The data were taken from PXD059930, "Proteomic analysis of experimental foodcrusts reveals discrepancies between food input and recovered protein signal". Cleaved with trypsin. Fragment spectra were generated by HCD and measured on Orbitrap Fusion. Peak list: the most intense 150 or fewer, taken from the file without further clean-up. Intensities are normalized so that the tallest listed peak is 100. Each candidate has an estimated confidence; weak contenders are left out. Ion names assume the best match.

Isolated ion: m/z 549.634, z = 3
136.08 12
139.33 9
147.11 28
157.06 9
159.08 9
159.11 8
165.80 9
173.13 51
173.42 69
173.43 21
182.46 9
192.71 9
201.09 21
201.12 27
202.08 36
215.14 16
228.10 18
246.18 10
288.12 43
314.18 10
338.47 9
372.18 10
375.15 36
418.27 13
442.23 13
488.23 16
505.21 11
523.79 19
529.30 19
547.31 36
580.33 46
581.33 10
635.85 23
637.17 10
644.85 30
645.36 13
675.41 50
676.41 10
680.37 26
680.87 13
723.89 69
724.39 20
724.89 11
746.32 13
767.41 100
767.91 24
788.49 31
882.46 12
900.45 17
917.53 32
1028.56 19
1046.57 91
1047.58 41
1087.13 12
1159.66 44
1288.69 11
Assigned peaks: y_1 +K (147.11); y_2 +V (246.18); y_4 +AT (418.27); y_5 +E (547.31); y_6 +K (675.41); y_7 +I (788.49); y_8 +E (917.53); y_9 +E (1046.57); y_9^2 (523.79); y_10 +I (1159.66); y_10^2 (580.33); y_11 +E (1288.69); y_11^2 (644.85); y_12^2 +A (680.37); y_13^2 +S (723.89); y_14^2 +S (767.41); b_2 +IS (201.12); b_5 +SAE (488.23); y_5-H2O (529.30); y_9-H2O (1028.56); y_11-H2O^2 (635.85); a_2 (173.13); int. SA (159.08); int. AE (201.09); int. SAE (288.12); int. EIE (372.18); int. SSAE (375.15); y_11^2 isotope (645.36); y_6 isotope (676.41); y_12^2 isotope (680.87); y_13^2 isotope (724.39); y_13^2 2nd isotope (724.89); y_14^2 isotope (767.91); y_9 isotope (1047.58)
Rank 1: ISSAEIEEIKEATVK
Confidence: 99%
Mods: none
Formula: C71H123N17O27
Monoisotopic mass: 1645.8774 Da
Intensity explained: 75%
From protein: phosphorylase kinase (LOC106581056, A0A1S3NSQ1)
Residues: 59-73
Species: Salmo salar
Neutral mass: 1645.880 Da
Residues whose order the peaks leave open: A12-T13